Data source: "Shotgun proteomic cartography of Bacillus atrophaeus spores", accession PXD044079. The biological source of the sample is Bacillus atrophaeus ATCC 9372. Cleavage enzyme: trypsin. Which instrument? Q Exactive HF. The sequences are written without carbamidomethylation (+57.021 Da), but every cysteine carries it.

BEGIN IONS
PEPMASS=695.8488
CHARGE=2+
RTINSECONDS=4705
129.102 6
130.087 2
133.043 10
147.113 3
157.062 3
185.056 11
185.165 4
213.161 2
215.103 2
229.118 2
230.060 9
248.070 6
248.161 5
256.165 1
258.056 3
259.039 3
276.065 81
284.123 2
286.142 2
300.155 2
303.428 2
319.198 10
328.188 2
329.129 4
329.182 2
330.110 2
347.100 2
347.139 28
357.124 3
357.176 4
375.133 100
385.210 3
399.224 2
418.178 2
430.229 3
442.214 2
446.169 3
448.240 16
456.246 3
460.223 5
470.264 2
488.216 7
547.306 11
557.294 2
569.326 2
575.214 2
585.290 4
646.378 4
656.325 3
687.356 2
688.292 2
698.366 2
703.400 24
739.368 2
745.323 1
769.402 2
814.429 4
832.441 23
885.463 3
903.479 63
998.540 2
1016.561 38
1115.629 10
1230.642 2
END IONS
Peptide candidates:
  CDVIAEGVVEATK (confidence 99%)
Modified residues: only the fixed ones
Chemical formula: C58H99N15O22S
Theoretical neutral mass: 1389.6810 Da
Error: +1.5 ppm
Cleavages seen: 11 of 12
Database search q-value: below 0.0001
Protein's organism: Bacillus atrophaeus
Neutral mass: 1389.683 Da
Residues whose order the peaks leave open: C1-D2
Fragment assignments:
147.113  y1
248.161  y2
319.198  y3
448.240  y4
547.306  y5
646.378  y6
703.400  y7
832.441  y8
903.479  y9
1016.561  y10
1115.629  y11
276.065  b2
375.133  b3
488.216  b4
688.292  b6
745.323  b7
129.102  y1-H2O
130.087  y1-NH3
430.229  y4-H2O
814.429  y8-H2O
885.463  y9-H2O
258.056  b2-H2O
357.124  b3-H2O
133.043  a1
248.070  a2
347.139  a3
460.223  a4
185.165  int VI-CO
213.161  int VI
215.103  int DV
229.118  int VE
256.165  int GVV
286.142  int EGV
300.155  int VEA
328.188  int DVI
357.176  int AEGV
385.210  int EGVV
399.224  int DVIA